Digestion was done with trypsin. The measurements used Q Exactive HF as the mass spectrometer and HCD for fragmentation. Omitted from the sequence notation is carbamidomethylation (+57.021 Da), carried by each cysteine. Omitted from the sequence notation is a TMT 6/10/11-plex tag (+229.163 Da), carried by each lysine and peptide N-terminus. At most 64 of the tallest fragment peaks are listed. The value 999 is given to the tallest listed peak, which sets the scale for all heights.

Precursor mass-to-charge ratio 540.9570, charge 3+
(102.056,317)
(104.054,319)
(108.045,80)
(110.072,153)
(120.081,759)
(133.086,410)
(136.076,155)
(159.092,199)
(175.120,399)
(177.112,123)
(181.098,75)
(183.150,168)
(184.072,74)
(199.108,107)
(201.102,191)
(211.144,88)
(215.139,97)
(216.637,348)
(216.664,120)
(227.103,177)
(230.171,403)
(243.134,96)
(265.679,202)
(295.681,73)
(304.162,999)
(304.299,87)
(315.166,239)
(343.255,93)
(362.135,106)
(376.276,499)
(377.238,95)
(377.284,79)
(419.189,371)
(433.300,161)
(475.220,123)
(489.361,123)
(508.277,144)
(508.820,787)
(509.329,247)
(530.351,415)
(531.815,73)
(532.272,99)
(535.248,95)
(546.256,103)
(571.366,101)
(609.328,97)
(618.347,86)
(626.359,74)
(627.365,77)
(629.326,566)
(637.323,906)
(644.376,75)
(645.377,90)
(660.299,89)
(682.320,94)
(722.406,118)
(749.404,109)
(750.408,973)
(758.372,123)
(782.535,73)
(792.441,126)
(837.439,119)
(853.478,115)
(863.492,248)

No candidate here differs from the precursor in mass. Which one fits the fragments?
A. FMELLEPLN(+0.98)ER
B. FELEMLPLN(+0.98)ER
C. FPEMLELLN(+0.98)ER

Candidate A, FMELLEPLN(+0.98)ER. b and y ions matched: 12 for A, 7 for B and 5 for C.

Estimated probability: 0.99
Identified fragments: y1 (175.12), y2 (304.16), y3 (419.19), y4 (532.27), y5 (629.33), y5++ (315.17), y6 (758.37), b1 (377.24), b2 (508.28), b3 (637.32), b4 (750.41), b5 (863.49), a3 (609.33), internal-PL-CO (183.15), internal-EP-CO (199.11), internal-PL (211.14), internal-EL-CO (215.14), internal-EP (227.10), internal-EL (243.13), imm. E (102.06), imm. M (104.05), imm. F (120.08), tag ion (230.17)